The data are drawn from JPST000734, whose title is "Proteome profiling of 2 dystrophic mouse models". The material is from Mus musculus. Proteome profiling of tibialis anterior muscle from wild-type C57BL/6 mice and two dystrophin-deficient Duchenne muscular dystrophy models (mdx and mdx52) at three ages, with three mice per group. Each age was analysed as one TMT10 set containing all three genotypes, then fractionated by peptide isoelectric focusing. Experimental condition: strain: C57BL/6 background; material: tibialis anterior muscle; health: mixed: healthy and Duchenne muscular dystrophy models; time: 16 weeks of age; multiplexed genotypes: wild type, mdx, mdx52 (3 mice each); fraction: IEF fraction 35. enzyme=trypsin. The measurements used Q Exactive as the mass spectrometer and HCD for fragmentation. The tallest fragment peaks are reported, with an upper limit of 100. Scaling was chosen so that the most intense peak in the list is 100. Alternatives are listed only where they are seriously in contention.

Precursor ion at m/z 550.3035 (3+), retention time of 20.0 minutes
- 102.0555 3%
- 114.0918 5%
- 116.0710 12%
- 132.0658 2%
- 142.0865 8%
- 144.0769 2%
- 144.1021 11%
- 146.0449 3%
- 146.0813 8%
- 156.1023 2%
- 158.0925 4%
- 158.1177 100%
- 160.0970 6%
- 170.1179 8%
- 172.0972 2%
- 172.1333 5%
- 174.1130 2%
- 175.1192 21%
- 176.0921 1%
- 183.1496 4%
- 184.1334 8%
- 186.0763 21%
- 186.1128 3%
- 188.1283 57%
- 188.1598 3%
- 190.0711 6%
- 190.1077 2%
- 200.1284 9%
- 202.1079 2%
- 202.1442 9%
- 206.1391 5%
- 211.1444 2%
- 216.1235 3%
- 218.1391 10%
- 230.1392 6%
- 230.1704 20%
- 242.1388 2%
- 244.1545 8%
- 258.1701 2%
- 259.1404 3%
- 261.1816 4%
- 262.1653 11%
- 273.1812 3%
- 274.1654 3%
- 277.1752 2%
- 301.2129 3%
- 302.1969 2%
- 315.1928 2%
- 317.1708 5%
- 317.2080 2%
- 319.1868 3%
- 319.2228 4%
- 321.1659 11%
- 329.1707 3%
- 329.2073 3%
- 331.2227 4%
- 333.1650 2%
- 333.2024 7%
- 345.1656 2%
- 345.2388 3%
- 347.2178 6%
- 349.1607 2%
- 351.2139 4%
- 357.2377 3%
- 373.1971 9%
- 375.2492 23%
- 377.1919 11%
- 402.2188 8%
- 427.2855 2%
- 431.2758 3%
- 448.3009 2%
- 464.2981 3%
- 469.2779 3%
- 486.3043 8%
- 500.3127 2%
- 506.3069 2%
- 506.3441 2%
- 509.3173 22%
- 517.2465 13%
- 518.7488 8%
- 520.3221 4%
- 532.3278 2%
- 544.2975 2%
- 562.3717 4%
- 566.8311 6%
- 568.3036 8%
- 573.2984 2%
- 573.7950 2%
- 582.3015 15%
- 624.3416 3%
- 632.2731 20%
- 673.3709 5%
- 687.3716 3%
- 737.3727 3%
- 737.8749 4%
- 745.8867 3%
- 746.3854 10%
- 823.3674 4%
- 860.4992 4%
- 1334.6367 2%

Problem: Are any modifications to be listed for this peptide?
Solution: Yes, record a TMT 6/10/11-plex tag on the N-terminus and a TMT 6/10/11-plex tag on K7.

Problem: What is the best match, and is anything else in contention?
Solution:
* [+229.1629]-GDDDSSK[+229.1629]PITR: almost certain, 99%

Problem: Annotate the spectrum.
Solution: 158.09 y1-NH3+, 175.12 y1+, 230.17 whole tag, 259.14 y2-NH3+, 402.22 b2+, 469.28 y4-NH3+, 486.30 y4+, 500.31 y7-H2O++, 509.32 y7++, 517.25 b3+, 544.30 precursor-H2O+++, 566.83 y8++, 573.30 b7-H2O++, 573.80 b7-H2O++ M+1, 582.30 b7++, 624.34 y9++, 632.27 b4+, 687.37 b9++

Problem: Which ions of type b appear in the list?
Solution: b2, b3, b4, b7 and b9.

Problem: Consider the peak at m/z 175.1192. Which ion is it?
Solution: That's y1+ at m/z 175.1192, in other words the last residue (R), charge 1+.